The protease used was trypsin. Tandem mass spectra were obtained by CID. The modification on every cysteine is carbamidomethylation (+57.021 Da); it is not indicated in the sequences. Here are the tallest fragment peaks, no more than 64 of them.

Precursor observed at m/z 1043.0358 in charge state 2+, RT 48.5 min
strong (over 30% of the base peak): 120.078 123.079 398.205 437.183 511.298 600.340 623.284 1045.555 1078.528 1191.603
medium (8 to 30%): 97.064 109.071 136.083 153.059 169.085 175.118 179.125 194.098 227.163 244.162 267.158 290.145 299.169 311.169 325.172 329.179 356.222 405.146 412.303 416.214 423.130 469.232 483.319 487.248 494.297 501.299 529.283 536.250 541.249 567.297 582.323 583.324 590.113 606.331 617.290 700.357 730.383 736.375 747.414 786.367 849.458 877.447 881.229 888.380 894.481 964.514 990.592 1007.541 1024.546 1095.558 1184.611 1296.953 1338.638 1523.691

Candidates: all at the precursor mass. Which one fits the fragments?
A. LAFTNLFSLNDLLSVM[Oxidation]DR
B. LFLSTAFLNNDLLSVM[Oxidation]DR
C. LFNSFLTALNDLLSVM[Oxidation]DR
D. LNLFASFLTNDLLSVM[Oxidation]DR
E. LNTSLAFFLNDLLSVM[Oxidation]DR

E.

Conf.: 99%
Marked peaks: 120.08 [immonium F], 175.12 [y1], 290.15 [y2], 311.17 [b3-H2O], 329.18 [b3], 398.21 [b4-H2O], 416.21 [b4], 437.18 [y3], 536.25 [y4], 582.32 [b6-H2O], 600.34 [b6], 623.28 [y5], 730.38 [b7-NH3], 736.38 [y6], 747.41 [b7], 849.46 [y7], 877.45 [b8-NH3], 894.48 [b8], 1007.54 [b9], 1078.53 [y9], 1191.60 [y10]